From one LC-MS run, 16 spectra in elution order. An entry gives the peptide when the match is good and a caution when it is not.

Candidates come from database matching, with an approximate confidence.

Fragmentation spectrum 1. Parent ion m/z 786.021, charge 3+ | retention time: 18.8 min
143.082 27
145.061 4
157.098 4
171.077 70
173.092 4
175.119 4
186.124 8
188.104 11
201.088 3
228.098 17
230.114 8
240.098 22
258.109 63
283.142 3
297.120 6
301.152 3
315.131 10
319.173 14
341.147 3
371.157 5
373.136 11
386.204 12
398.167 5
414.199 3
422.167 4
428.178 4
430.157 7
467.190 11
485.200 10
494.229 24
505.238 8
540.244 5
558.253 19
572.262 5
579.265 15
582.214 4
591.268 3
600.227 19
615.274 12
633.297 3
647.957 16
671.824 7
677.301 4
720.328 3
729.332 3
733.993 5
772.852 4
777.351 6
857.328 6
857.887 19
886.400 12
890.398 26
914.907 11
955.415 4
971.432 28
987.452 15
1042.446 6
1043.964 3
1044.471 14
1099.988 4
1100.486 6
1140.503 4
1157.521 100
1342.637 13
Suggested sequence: RAC[+57.0215]TSPPC[+57.0215]VQSPAGPGDQC[+57.0215]PGR isolated at M+1
P(correct): 25%
Competing matches: something else (75%)
Precursor neutral mass: 2355.041 Da (M+1 peak)
Fragment annotation: 175.119 y1 +R | 890.398 y17 2+ | 1099.988 y21 2+ | 1157.521 b10 | 579.265 b10 2+ | 558.253 b5-H2O | 1140.503 b10-NH3 | 283.142 int. AGPG | 398.167 int. PGDQ | 1100.486 y21 2+ 13C

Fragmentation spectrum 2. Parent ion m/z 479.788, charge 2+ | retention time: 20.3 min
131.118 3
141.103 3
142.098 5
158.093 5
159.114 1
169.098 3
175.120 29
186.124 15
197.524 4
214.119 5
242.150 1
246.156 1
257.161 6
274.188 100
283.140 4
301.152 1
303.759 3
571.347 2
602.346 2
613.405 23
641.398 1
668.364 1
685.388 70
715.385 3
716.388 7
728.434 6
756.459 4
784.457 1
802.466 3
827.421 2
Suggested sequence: RVLAMNVR
P(correct): 90%
Competing matches: none
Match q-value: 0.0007 | Precursor neutral mass: 957.561 Da
Fragment annotation: 175.120 y1 +R | 274.188 y2 +V | 802.466 y7 | 571.347 b5 | 685.388 b6 +N | 784.457 b7 +V | 158.093 y1-NH3 | 257.161 y2-NH3 | 668.364 b6-NH3 | 756.459 a7 | 186.124 int. NV-CO | 214.119 int. NV

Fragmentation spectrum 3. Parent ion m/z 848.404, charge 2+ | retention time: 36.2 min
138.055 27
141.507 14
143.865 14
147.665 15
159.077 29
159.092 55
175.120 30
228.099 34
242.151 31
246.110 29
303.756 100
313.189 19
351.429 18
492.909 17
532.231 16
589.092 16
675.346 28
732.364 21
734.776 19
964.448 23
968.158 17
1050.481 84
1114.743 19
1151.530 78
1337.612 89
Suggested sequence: SASIWTSGSSGPGSASTR
P(correct): 90%
Competing matches: none
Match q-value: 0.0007 | Precursor neutral mass: 1694.793 Da
Fragment annotation: 175.120 y1 +R | 675.346 y7 | 732.364 y8 +G | 1050.481 y12 | 1151.530 y13 +T | 1337.612 y14 +W | 159.077 b2 +SA | 246.110 b3 +S | 964.448 b10 | 228.099 b3-H2O | 159.092 immonium W

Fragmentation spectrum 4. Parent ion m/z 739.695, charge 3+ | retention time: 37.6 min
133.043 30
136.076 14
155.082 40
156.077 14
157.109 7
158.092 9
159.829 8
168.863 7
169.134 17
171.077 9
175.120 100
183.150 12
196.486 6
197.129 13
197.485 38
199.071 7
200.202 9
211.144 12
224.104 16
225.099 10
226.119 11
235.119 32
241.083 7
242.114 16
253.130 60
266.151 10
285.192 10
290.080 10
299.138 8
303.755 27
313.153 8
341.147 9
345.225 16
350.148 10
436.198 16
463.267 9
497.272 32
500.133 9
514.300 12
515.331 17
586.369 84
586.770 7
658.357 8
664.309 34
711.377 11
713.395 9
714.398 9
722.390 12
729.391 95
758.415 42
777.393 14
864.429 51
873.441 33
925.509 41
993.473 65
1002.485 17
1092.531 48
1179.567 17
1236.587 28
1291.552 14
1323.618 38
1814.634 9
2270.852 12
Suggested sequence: KGVSQTGAPVC[+57.0215]EEDGDAGLGIR isolated at M+1
P(correct): 99%
Competing matches: none
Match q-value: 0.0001 | Precursor neutral mass: 2216.063 Da (M+1 peak)
Fragment annotation: 175.120 y1 +R | 345.225 y3 +GI | 515.331 y5 +GL | 586.369 y6 +A | 758.415 y8 +GD | 873.441 y9 +D | 1002.485 y10 +E | 1291.552 y12 +C[+57.0215]E | 285.192 b3 +KGV | 658.357 b7 | 729.391 b8 +A | 925.509 b10 +PV | 463.267 b10 2+ | 157.109 y1-H2O | 158.092 y1-NH3 | 711.377 b8-H2O | 226.119 int. GAP | 133.043 immonium C(cam)

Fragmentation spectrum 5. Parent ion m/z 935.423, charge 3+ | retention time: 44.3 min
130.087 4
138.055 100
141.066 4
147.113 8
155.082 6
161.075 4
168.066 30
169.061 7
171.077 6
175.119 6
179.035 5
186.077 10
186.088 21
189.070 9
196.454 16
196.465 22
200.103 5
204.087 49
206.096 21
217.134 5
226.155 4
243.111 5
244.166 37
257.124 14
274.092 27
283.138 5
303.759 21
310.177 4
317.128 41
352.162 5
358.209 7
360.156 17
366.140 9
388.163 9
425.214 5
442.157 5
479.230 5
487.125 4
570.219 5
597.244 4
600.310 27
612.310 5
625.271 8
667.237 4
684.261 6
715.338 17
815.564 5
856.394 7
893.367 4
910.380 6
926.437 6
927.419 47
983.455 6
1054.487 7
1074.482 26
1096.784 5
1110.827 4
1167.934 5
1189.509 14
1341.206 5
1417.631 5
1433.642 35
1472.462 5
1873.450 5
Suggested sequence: MGQAGSTISNSHAQPFDFPDDNQNPK isolated at M+1
P(correct): 90%
Competing matches: none
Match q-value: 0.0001 | Precursor neutral mass: 2803.247 Da (M+1 peak)
Fragment annotation: 147.113 y1 +K | 244.166 y2 +P | 358.209 y3 +N | 600.310 y5 +NQ | 715.338 y6 +D | 927.419 y8 +PD | 1074.482 y9 +F | 1189.509 y10 +D | 1433.642 y12 +PF | 189.070 b2 +MG | 317.128 b3 +Q | 388.163 b4 +A | 130.087 y1-NH3 | 226.155 y2-H2O | 161.075 a2 | 257.124 int. GQA | 360.156 int. PFD | 442.157 int. PDDN | 570.219 int. PDDNQ | 684.261 int. PDDNQN

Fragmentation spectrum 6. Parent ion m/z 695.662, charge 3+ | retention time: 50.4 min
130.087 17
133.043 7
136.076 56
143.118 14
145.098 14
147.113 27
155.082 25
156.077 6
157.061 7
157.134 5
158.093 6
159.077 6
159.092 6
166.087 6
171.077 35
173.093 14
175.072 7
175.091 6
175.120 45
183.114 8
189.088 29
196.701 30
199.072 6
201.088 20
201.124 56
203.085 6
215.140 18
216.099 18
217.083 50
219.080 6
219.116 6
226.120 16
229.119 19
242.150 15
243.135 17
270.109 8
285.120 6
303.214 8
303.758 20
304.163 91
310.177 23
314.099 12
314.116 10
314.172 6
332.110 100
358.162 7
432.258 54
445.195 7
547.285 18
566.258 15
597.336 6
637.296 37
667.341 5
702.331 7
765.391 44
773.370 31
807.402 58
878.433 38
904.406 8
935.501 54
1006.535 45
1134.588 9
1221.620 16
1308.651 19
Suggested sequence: TDDIEAMSSQAGLAFDERK isolated at M+1
P(correct): 99%
Competing matches: none
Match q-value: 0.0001 | Precursor neutral mass: 2083.964 Da (M+1 peak)
Fragment annotation: 147.113 y1 +K | 303.214 y2 +R | 432.258 y3 +E | 547.285 y4 +D | 765.391 y6 +AF | 935.501 y8 +GL | 1006.535 y9 +A | 1134.588 y10 +Q | 1221.620 y11 +S | 1308.651 y12 +S | 217.083 b2 +TD | 332.110 b3 +D | 445.195 b4 +I | 130.087 y1-NH3 | 199.072 b2-H2O | 314.099 b3-H2O | 189.088 a2 | 242.150 int. AGL | 314.172 int. IEA | 358.162 int. DIE

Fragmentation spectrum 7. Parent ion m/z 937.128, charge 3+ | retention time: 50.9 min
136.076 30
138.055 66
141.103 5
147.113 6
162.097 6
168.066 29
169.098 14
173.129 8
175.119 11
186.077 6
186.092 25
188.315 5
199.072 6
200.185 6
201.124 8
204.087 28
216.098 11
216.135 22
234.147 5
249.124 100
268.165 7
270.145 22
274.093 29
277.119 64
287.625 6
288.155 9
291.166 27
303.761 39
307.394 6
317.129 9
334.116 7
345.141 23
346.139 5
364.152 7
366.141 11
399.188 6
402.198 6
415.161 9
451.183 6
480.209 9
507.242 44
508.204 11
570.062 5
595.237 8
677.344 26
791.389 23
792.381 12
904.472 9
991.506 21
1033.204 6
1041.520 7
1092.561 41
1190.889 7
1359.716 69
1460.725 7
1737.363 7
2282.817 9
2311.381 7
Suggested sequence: FESSLYSQEYSKPAVTSLNGLSEGSK isolated at M+1
P(correct): 99%
Competing matches: none
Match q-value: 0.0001 | Precursor neutral mass: 2808.362 Da (M+1 peak)
Fragment annotation: 147.113 y1 +K | 234.147 y2 +S | 291.166 y3 +G | 507.242 y5 +SE | 677.344 y7 +GL | 791.389 y8 +N | 904.472 y9 +L | 991.506 y10 +S | 1092.561 y11 +T | 1359.716 y14 +PAV | 1041.520 y20 2+ | 277.119 b2 +FE | 364.152 b3 +S | 451.183 b4 +S | 216.135 y2-H2O | 402.198 y4-H2O | 346.139 b3-H2O | 249.124 a2 | 141.103 int. PA-CO | 169.098 int. PA | 173.129 int. SL-CO | 201.124 int. SL | 216.098 int. SQ | 268.165 int. PAV | 270.145 int. SSL-H2O | 288.155 int. SSL | 345.141 int. SQE | 508.204 int. YSQE | 136.076 immonium Y

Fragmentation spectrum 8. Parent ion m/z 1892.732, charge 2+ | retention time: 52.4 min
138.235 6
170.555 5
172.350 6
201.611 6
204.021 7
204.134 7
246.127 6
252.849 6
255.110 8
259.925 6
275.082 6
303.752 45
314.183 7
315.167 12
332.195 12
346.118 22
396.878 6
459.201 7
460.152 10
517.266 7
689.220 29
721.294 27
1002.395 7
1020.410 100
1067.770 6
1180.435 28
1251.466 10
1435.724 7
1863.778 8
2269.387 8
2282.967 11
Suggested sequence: GQC[+57.0215]LDGQC[+57.0215]LC[+57.0215]DEGFTGEDC[+57.0215]SQLAC[+57.0215]PSDC[+57.0215]NDQGK isolated at M+3
P(correct): 90%
Competing matches: none
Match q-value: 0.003 | Precursor neutral mass: 3783.449 Da (M+3 peak)
Fragment annotation: 204.134 y2 +GK | 332.195 y3 +Q | 721.294 y6 +C[+57.0215]ND | 1020.410 y9 +PSD | 1180.435 y10 +C[+57.0215] | 1251.466 y11 +A | 346.118 b3 +GQC[+57.0215] | 459.201 b4 +L | 314.183 y3-H2O | 315.167 y3-NH3 | 1002.395 y9-H2O | 275.082 int. C[+57.0215]N | 460.152 int. C[+57.0215]PSD | 689.220 int. PSDC[+57.0215]ND

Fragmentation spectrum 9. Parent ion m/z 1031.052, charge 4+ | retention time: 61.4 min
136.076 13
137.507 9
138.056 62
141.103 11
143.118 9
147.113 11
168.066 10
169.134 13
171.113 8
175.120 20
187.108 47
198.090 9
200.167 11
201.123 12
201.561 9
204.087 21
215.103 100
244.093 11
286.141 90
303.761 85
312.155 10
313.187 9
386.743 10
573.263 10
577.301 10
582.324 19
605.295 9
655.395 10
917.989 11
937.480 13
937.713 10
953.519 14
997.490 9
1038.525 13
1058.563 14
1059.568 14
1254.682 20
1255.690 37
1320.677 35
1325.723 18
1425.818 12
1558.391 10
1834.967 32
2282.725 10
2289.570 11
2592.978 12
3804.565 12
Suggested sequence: DVAVPPGPEVTLTNNVTPAKDVAPPSEVAPVPVKDMEIAR isolated at M+1
P(correct): 50%
Competing matches: something else (50%)
Precursor neutral mass: 4120.179 Da (M+1 peak)
Fragment annotation: 175.120 y1 +R | 1058.563 y9 | 1254.682 y11 +PV | 1325.723 y12 +A | 1834.967 y17 | 917.989 y17 2+ | 953.519 y18 2+ +A | 215.103 b2 +DV | 286.141 b3 +A | 187.108 a2 | 577.301 int. PPGPEV | 582.324 int. PAKDVA | 1059.568 y9 13C | 1255.690 y11 13C

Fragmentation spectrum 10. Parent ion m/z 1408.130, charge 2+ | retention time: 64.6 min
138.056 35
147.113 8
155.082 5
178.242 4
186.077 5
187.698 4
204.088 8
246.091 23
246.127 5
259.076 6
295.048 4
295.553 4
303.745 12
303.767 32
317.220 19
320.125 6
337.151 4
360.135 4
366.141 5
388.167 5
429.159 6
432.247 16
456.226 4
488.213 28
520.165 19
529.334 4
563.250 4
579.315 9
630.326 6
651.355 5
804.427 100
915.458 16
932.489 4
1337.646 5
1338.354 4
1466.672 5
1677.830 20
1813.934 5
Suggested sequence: NMNC[+57.0215]IEM[+15.9949]GGNPLENSGFQPGAFDGLK isolated at M+2
P(correct): 60%
Competing matches: NMNC[+57.0215]IEMGGNP[+15.9949]LENSGFQPGAFDGLK isolated at M+2 (25%)
Precursor neutral mass: 2814.245 Da (M+2 peak)
Fragment annotation (top candidate): 147.113 y1 +K | 317.220 y3 +GL | 432.247 y4 +D | 579.315 y5 +F | 804.427 y8 +PGA | 932.489 y9 +Q | 1337.646 y13 | 246.091 b2 +NM | 360.135 b3 +N | 520.165 b4 +C[+57.0215] | 915.458 y9-NH3 | 155.082 int. PG | 320.125 int. FDG | 388.167 int. NC[+57.0215]I | 488.213 int. PGAFD

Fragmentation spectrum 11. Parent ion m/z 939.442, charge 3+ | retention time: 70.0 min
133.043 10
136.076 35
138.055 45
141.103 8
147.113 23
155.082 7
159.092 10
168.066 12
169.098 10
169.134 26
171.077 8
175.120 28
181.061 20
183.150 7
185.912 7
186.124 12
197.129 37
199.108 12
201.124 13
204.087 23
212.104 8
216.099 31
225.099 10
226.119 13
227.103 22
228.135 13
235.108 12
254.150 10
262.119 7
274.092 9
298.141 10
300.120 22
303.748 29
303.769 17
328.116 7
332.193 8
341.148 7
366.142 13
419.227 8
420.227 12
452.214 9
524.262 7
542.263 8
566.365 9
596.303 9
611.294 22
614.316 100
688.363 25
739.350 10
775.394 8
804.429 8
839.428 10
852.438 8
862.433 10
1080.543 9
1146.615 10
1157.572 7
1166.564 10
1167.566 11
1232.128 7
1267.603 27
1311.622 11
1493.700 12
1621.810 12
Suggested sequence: GAFNFDQDTVINPETGEQIQSWYR isolated at M+1
P(correct): 85%
Competing matches: something else (15%)
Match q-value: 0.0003 | Precursor neutral mass: 2815.304 Da (M+1 peak)
Fragment annotation: 175.120 y1 +R | 524.262 y3 +WY | 611.294 y4 +S | 739.350 y5 +Q | 852.438 y6 +I | 1166.564 y9 +GEQ | 1267.603 y10 +T | 1493.700 y12 +PE | 136.076 immonium Y | 159.092 immonium W | 1167.566 y9 13C

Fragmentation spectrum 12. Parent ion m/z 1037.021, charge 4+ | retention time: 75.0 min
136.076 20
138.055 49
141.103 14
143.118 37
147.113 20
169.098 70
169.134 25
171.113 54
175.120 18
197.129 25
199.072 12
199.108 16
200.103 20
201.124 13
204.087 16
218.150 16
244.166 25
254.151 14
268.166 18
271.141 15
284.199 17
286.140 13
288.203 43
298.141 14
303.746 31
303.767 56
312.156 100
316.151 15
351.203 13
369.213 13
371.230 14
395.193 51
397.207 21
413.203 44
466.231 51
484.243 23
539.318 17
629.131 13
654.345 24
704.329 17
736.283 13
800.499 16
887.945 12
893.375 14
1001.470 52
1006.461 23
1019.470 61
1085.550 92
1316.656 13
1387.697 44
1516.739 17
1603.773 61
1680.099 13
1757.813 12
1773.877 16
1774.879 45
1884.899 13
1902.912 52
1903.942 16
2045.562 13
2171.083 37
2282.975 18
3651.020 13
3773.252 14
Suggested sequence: GLLSDSMTDVPVDTAVAAQTPAVEGLSEAEEEELRAELAK isolated at M+3
P(correct): 90%
Competing matches: none
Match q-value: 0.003 | Precursor neutral mass: 4144.055 Da (M+3 peak)
Fragment annotation: 147.113 y1 +K | 218.150 y2 +A | 800.499 y7 | 1316.656 y11 | 1387.697 y12 +A | 1516.739 y13 +E | 1603.773 y14 +S | 1773.877 y16 +GL | 1902.912 y17 +E | 1085.550 y20 2+ +PAV | 171.113 b2 +GL | 284.199 b3 +L | 371.230 b4 +S | 704.329 b7 +DSM | 1019.470 b10 +TDV | 201.124 y2-NH3 | 1884.899 y17-H2O | 1001.470 b10-H2O | 143.118 a2 | 268.166 int. PAV | 271.141 int. AAQ | 286.140 int. VEG | 298.141 int. LSD-H2O | 312.156 int. DVP | 316.151 int. LSD | 369.213 int. TPAV | 397.207 int. PAVE | 413.203 int. TDVP | 484.243 int. PVDTA | 1774.879 y16 13C

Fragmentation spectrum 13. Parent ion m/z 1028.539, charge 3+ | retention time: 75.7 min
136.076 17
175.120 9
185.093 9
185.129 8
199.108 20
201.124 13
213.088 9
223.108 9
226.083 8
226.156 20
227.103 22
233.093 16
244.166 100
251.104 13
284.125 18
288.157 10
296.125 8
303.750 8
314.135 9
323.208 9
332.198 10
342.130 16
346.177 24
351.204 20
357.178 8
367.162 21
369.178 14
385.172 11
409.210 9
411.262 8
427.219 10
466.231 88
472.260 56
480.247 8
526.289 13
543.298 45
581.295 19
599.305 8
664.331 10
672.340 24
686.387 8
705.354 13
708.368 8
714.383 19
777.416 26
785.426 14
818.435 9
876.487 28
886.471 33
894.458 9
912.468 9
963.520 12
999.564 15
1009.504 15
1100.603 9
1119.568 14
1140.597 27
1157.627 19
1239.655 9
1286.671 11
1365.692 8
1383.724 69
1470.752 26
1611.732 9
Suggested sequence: QPNIQVPEILVTEEPDRLDTEPEPPPK isolated at M+3
P(correct): 30%
Competing matches: something else (70%)
Precursor neutral mass: 3082.595 Da (M+3 peak)
Fragment annotation: 244.166 y2 +PK | 894.458 y8 | 1009.504 y9 +D | 581.295 b5 | 777.416 b7 +VP | 226.156 y2-H2O | 323.208 y3-H2O

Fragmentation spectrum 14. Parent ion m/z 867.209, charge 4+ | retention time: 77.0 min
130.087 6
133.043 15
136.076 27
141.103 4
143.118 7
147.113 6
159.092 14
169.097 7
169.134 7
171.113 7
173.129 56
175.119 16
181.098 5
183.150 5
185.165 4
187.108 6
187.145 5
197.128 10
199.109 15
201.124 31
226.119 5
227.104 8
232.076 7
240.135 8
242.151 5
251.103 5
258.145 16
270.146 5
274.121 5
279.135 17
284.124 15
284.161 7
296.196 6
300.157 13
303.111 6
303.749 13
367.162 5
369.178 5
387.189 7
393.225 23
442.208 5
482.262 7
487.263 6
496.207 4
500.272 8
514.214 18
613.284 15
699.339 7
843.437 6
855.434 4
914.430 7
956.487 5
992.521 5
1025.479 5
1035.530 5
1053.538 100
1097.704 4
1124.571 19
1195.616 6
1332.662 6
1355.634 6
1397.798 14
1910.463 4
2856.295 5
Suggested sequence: SLGELISTLNAAKVPADTEVVC[+57.0215]AAPTAYIDFAR isolated at M+2
P(correct): 90%
Competing matches: none
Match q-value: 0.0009 | Precursor neutral mass: 3464.807 Da (M+2 peak)
Fragment annotation: 175.119 y1 +R | 393.225 y3 +FA | 855.434 y7 | 956.487 y8 +T | 1053.538 y9 +P | 1124.571 y10 +A | 1195.616 y11 +A | 1355.634 y12 +C[+57.0215] | 201.124 b2 +SL | 258.145 b3 +G | 387.189 b4 +E | 500.272 b5 +L | 1397.798 b14 | 1035.530 y9-H2O | 1025.479 y19-NH3 2+ | 240.135 b3-H2O | 369.178 b4-H2O | 482.262 b5-H2O | 173.129 a2 | 141.103 int. PA-CO | 143.118 int. LG-CO | 169.097 int. PA | 169.134 int. VP-CO | 171.113 int. LG | 181.098 int. PT-H2O | 197.128 int. VP | 199.109 int. PT | 232.076 int. C[+57.0215]A | 270.146 int. APT | 284.124 int. PAD | 300.157 int. LGE | 303.111 int. C[+57.0215]AA | 514.214 int. PADTE | 613.284 int. PADTEV | 133.043 immonium C(cam) | 136.076 immonium Y

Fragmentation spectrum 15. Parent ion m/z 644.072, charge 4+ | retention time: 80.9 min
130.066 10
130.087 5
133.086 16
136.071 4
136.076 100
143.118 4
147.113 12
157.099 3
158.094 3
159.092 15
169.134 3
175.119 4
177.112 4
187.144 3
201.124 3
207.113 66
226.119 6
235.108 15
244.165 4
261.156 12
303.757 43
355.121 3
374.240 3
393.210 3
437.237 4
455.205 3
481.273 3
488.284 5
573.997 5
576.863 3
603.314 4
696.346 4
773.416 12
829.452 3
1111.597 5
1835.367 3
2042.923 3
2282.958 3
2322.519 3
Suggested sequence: AYATGFGDRREEFWLGLDNLNK isolated at M+1
P(correct): 90%
Competing matches: none
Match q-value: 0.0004 | Precursor neutral mass: 2572.259 Da (M+1 peak)
Fragment annotation: 147.113 y1 +K | 261.156 y2 +N | 374.240 y3 +L | 488.284 y4 +N | 603.314 y5 +D | 773.416 y7 +GL | 235.108 b2 +AY | 130.087 y1-NH3 | 207.113 a2 | 136.076 immonium Y | 159.092 immonium W

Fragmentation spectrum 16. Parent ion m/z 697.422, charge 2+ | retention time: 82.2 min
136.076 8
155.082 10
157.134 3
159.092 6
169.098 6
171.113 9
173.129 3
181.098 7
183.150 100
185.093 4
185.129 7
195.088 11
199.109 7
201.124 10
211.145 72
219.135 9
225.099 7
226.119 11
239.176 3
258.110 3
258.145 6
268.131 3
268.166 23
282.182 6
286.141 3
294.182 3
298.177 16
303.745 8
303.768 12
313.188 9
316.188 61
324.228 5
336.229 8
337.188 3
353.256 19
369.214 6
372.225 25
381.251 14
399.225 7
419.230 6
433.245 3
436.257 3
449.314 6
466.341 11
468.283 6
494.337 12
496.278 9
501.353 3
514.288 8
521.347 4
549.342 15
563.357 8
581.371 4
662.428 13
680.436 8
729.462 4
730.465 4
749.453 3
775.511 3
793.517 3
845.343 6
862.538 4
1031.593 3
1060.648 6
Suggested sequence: LGPLLSVLSPTPLS
P(correct): 99%
Competing matches: none
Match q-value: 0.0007 | Precursor neutral mass: 1392.829 Da
Fragment annotation: 219.135 y2 +LS | 316.188 y3 +P | 514.288 y5 +PT | 171.113 b2 +LG | 268.166 b3 +P | 381.251 b4 +L | 494.337 b5 +L | 581.371 b6 +S | 680.436 b7 +V | 793.517 b8 +L | 201.124 y2-H2O | 298.177 y3-H2O | 399.225 y4-H2O | 496.278 y5-H2O | 563.357 b6-H2O | 662.428 b7-H2O | 775.511 b8-H2O | 862.538 b9-H2O | 1060.648 b11-H2O | 353.256 a4 | 466.341 a5 | 268.131 int. SPT-H2O | 286.141 int. SPT | 324.228 int. PLL

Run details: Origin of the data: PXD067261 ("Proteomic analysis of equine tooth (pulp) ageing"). Species of origin: Equus caballus. Conditions of this sample: material: dental pulp of cheek tooth; extract: guanidine hydrochloride extract. Digested with trypsin. Tandem mass spectra were obtained on Q Exactive HF.